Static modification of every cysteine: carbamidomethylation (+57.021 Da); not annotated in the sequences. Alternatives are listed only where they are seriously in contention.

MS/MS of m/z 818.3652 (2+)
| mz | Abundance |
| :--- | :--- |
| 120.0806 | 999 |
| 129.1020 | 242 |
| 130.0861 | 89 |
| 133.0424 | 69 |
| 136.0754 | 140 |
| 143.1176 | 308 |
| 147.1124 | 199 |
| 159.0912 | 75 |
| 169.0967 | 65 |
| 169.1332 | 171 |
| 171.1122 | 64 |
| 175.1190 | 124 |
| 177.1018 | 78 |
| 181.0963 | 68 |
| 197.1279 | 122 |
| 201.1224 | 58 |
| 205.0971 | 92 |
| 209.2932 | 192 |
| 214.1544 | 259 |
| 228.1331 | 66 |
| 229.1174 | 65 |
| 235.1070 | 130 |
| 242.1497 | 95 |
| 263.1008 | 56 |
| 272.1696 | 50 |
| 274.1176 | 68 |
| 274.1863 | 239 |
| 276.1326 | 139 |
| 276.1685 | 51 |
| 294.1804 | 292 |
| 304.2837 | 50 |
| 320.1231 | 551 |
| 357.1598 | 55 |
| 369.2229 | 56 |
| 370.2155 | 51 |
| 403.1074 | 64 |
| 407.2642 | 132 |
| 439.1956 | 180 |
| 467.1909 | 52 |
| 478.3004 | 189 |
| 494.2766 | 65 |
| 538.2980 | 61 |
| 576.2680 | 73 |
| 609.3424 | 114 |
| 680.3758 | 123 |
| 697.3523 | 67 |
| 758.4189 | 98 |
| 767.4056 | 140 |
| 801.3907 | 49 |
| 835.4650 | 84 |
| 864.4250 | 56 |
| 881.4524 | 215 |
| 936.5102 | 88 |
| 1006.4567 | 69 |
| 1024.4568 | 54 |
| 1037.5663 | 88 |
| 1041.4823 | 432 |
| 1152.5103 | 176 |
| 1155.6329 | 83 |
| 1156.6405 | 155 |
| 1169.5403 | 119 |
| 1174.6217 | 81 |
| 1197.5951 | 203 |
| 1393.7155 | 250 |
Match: FGDFQCNSAMALFK
Est. probability: 0.99
Modified residues: only the fixed ones
Molecular formula: C73H106N18O21S2
Precursor mass error: -3.8 ppm
Residues the ladder does not order: F1-G2
Assigned peaks: 120.08: imm F | 129.10: y(1)-H2O | 130.09: y(1)-NH3 | 133.04: imm C(cam) | 147.11: y(1) | 177.10: a(2) | 205.10: b(2) | 235.11: internal-DF-CO | 263.10: internal-DF | 276.13: internal-FQ | 276.17: y(2)-H2O | 294.18: y(2) | 320.12: b(3) | 407.26: y(3) | 439.20: a(4) | 467.19: b(4) | 478.30: y(4) | 576.27: y(10)-H2O²⁺ | 609.34: y(5) | 680.38: y(6) | 767.41: y(7) | 864.43: y(8)-NH3 | 881.45: y(8) | 1024.46: y(9)-NH3 | 1041.48: y(9) | 1152.51: y(10)-NH3 | 1169.54: y(10)

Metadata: The specimen is from Toxoplasma gondii GT1. Tachyzoite lysates immunoprecipitated with anti-HA (Protein A beads); inputs urea/trypsin digested, IPs digested with iST kit (Trypsin/LysC); nanoLC C18 90 min gradient on Q Exactive HF, DDA top20 HCD. The sample: material: tachyzoites. Cleaved with trypsin.